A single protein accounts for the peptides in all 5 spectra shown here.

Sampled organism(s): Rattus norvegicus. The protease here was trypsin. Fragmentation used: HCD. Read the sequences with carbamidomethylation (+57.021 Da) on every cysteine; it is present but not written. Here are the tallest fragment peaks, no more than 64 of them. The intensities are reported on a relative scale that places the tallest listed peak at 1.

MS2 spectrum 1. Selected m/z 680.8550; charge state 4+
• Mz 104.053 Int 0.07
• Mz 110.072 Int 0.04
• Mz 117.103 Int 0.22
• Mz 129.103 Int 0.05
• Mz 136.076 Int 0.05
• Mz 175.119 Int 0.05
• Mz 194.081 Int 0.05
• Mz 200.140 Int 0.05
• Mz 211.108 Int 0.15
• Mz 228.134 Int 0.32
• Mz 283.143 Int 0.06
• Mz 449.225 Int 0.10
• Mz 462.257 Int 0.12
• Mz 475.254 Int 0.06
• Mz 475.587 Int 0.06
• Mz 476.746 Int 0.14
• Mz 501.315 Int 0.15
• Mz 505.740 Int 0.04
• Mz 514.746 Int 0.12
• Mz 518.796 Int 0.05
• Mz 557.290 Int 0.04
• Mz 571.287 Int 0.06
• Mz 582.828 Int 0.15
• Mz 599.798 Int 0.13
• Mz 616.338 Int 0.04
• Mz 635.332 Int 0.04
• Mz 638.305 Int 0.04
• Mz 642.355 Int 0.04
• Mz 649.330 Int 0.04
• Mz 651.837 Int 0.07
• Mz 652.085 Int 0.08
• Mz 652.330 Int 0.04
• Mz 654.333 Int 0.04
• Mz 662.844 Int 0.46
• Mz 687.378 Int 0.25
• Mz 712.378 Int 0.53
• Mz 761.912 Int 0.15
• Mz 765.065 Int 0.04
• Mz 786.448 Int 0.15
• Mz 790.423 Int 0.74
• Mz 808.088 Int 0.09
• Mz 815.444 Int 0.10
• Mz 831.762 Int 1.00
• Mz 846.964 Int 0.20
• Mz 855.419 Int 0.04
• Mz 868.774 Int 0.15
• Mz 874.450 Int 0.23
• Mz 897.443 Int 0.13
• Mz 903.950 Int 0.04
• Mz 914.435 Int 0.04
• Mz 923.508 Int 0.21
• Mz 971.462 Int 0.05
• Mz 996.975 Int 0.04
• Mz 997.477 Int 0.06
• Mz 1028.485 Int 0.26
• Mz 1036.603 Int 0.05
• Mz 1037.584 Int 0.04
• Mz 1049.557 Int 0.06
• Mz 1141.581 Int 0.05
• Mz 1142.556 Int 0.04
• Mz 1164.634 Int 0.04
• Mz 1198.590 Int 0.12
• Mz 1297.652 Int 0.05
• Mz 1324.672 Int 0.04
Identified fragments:
175.119	y1 +R
501.315	y4 +VNL
616.338	y5 +D
687.378	y6 +A
786.448	y7 +V
923.508	y8 +H
462.257	y8 2+
518.796	y9 2+ +L
582.828	y11 2+ +GA
1324.672	y12 +C
662.844	y12 2+
712.378	y13 2+ +V
475.254	y13 3+
761.912	y14 2+ +V
790.423	y15 2+ +G
846.964	y16 2+ +L
765.065	y21 3+
808.088	y22 3+ +E
831.762	y23 3+ +A
874.450	y24 3+ +Q
228.134	b2 +VQ
897.443	b8
449.225	b8 2+
1028.485	b9 +M
514.746	b9 2+
571.287	b10 2+ +L
1198.590	b11 +G
599.798	b11 2+
1297.652	b12 +V
649.330	b12 2+
654.333	y12-NH3 2+
211.108	b2-NH3
505.740	b9-H2O 2+
200.140	a2
104.053	imm. M
110.072	imm. H
475.587	y13 3+ isotope
Assignment: VQAERPDTMLGVVCGALHVADVNLR (99%)

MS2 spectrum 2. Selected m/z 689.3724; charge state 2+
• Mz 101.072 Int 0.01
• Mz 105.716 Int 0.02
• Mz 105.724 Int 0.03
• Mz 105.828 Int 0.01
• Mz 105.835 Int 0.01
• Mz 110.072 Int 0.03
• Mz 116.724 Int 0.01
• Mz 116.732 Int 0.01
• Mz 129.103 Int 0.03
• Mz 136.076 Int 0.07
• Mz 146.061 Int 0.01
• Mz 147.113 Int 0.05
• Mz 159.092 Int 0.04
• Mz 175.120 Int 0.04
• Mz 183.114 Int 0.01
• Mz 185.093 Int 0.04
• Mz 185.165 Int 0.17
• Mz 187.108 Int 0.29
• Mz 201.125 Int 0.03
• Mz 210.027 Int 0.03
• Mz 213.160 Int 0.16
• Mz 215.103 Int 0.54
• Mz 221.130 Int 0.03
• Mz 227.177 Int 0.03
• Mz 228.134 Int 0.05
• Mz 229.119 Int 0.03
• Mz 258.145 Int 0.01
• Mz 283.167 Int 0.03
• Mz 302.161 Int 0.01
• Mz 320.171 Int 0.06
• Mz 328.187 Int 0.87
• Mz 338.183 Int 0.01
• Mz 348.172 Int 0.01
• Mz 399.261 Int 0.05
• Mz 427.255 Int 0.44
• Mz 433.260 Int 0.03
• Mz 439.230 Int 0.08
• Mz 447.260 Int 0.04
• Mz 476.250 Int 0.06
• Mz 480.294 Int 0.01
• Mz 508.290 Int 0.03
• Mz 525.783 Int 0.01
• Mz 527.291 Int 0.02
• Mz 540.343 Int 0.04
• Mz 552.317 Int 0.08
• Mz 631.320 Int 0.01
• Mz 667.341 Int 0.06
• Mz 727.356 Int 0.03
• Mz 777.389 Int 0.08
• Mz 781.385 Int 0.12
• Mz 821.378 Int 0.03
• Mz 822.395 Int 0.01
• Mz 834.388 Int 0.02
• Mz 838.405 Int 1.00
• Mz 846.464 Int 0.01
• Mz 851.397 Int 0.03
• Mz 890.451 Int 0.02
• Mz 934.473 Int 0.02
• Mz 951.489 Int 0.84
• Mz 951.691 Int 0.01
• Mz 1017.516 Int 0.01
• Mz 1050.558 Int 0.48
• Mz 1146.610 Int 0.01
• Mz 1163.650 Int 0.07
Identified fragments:
175.120	y1 +R
338.183	y2 +Y
439.230	y3 +T
552.317	y4 +I
667.341	y5 +D
781.385	y6 +N
838.405	y7 +G
951.489	y8 +I
476.250	y8 2+
1050.558	y9 +V
525.783	y9 2+
1163.650	y10 +I
215.103	b2 +DV
328.187	b3 +I
427.255	b4 +V
540.343	b5 +I
320.171	y2-H2O
821.378	y7-NH3
1146.610	y10-NH3
187.108	a2
399.261	a4
185.165	internal VI-CO
201.125	internal DI-CO
213.160	internal VI
229.119	internal DI
136.076	imm. Y
Assignment: DVIVIGNDITYR (99%)

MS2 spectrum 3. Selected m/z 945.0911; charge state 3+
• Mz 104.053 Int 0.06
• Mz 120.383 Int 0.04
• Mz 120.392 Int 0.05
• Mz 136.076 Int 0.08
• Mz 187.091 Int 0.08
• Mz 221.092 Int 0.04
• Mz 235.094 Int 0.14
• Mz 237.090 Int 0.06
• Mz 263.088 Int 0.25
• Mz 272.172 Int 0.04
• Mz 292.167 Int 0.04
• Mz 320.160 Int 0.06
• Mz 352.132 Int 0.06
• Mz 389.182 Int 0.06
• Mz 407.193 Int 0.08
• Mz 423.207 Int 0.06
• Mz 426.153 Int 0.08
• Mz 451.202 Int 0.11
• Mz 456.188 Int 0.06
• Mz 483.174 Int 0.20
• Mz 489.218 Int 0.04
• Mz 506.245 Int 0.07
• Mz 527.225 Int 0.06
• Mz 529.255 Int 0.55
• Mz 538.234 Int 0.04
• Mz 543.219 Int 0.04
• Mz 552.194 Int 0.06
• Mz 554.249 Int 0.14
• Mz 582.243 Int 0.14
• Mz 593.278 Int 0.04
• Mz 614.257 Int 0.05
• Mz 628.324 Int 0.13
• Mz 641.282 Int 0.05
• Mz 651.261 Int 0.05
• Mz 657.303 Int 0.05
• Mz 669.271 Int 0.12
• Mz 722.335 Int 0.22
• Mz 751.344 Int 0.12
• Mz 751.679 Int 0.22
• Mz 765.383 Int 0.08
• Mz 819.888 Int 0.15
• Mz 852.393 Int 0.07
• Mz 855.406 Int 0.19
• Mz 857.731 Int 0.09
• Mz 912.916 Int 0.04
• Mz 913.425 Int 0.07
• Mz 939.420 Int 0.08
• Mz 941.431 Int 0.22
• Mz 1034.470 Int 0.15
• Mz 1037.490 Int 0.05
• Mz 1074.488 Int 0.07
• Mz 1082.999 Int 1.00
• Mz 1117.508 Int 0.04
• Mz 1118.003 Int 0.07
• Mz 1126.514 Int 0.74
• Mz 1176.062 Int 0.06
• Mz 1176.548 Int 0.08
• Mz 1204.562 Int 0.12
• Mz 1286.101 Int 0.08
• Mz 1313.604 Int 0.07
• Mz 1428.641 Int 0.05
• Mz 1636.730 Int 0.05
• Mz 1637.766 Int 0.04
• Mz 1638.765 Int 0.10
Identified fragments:
272.172	y2 +PR
529.255	y4 +PC
628.324	y5 +V
765.383	y6 +H
1037.490	y9 +NSA
1313.604	y11 +FE
657.303	y11 2+
1428.641	y12 +D
1638.765	y14 +PI
819.888	y14 2+
855.406	y15 2+ +A
912.916	y16 2+ +D
941.431	y17 2+ +G
1034.470	y18 2+ +W
1082.999	y19 2+ +P
1126.514	y20 2+ +S
1204.562	y22 2+ +GV
1286.101	y23 2+ +Y
857.731	y23 3+
263.088	b2 +MM
426.153	b3 +Y
483.174	b4 +G
582.243	b5 +V
669.271	b6 +S
1074.488	y19-NH3 2+
1117.508	y20-H2O 2+
1118.003	y20-NH3 2+
651.261	b6-H2O
235.094	a2
554.249	a5
641.282	a6
939.420	precursor-NH3 3+
221.092	internal YG
320.160	internal YGV
352.132	internal MYG
407.193	internal YGVS
451.202	internal MYGV
456.188	internal PWGD
527.225	internal PWGDA
104.053	imm. M
136.076	imm. Y
913.425	y16 2+ isotope
Assignment: MMYGVSPWGDAPIDFENSAHVPCPR (99%)

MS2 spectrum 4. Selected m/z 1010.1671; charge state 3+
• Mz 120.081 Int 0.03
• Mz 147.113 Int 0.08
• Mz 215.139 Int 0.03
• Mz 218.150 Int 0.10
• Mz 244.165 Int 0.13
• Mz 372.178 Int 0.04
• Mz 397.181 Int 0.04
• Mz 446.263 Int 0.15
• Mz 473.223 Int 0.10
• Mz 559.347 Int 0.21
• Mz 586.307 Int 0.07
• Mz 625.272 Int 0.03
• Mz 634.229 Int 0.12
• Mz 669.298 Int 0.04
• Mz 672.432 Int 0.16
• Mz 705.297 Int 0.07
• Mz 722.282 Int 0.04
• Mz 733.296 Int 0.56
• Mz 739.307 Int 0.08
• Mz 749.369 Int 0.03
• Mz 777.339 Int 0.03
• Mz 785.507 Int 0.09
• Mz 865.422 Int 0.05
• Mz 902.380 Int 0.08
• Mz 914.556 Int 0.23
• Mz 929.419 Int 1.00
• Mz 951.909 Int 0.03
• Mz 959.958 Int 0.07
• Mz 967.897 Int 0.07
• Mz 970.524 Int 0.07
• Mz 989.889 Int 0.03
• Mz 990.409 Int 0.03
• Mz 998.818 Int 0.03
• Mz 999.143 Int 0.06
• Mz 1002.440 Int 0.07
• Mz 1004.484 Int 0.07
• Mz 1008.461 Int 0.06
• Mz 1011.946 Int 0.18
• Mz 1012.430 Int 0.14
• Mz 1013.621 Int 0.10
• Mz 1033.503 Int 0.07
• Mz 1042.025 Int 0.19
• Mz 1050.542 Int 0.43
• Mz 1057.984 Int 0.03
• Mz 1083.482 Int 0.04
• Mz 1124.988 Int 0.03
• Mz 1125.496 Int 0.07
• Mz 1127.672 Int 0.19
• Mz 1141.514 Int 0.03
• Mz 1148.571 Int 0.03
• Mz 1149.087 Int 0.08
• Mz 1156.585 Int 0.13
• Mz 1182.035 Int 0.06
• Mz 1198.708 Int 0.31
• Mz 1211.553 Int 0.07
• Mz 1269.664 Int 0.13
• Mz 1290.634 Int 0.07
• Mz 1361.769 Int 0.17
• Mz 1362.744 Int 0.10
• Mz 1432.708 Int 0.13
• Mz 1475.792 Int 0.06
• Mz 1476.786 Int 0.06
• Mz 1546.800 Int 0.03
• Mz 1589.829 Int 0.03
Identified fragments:
147.113	y1 +K
218.150	y2 +A
446.263	y4 +DI
559.347	y5 +L
672.432	y6 +I
785.507	y7 +L
914.556	y8 +E
1013.621	y9 +V
1127.672	y10 +N
1198.708	y11 +A
1361.769	y12 +Y
1475.792	y13 +N
1589.829	y14 +N
1050.542	y20 2+
634.229	b5
733.296	b6 +V
929.419	b8 +PV
1083.482	b10 +PG
1211.553	b12 +GA
777.339	b15 2+ +NNN
1057.984	b20 2+
1042.025	y20-NH3 2+
669.298	b6-CH4SO
865.422	b8-CH4SO
1008.461	b9-H2O
1432.708	b27-H2O 2+
1004.484	precursor-NH3 3+
397.181	internal PGGAN
1476.786	y13 isotope
Assignment: M[Oxidation]ADHYVPVPGGANNNNYANVELILDIAK (98%)
Likely also present: TLEELYLDANQIEELPK/2 at m/z 1009.52, with b2 215.139, y2 244.165, b4 473.223, b5 586.307, b6 749.369, y8 970.524, y10 1156.585, y11 1269.664

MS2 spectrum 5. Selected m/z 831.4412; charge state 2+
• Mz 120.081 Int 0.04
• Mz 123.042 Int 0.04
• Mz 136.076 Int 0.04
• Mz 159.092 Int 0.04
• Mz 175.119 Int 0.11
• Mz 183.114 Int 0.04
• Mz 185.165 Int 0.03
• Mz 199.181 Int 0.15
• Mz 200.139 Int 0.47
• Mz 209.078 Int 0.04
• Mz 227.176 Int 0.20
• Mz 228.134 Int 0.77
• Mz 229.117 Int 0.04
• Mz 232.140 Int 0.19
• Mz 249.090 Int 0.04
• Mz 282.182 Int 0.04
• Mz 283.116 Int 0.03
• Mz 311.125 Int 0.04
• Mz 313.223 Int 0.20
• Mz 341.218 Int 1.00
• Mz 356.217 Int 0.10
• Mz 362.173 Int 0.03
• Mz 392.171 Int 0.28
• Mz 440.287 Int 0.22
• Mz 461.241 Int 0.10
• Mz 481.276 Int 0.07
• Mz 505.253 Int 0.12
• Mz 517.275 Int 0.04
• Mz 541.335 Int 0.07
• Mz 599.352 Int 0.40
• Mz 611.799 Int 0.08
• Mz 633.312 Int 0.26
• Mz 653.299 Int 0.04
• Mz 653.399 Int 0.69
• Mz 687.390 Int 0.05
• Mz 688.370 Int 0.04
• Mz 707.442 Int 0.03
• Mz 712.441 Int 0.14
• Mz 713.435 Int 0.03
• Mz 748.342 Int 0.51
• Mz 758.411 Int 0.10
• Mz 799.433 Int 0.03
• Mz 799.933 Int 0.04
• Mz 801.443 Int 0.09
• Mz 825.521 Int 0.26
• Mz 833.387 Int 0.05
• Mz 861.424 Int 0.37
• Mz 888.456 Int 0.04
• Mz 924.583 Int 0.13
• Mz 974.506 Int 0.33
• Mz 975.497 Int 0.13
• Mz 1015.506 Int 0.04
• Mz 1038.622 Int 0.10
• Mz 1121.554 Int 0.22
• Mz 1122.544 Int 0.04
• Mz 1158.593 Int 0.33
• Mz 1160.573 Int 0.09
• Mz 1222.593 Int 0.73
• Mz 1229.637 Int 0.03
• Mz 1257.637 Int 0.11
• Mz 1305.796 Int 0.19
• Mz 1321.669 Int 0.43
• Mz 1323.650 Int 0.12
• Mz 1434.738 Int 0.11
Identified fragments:
175.119	y1 +R
232.140	y2 +G
392.171	y3 +C
505.253	y4 +L
633.312	y5 +Q
748.342	y6 +D
861.424	y7 +I
974.506	y8 +L
1121.554	y9 +M[Oxidation]
1222.593	y10 +T
611.799	y10 2+
1321.669	y11 +V
1434.738	y12 +L
228.134	b2 +NL
341.218	b3 +L
440.287	b4 +V
541.335	b5 +T
688.370	b6 +M[Oxidation]
1158.593	y10-CH4SO
200.139	a2
313.223	a3
199.181	internal LL-CO
227.176	internal LL
229.117	internal ID
249.090	internal TM[Oxidation]
362.173	internal TM[Oxidation]L
461.241	internal LVTM[Oxidation]
Assignment: NLLVTM[Oxidation]LIDQLCGR (99%)

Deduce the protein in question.
Acetyl-CoA carboxylase 1 (Acaca, P11497).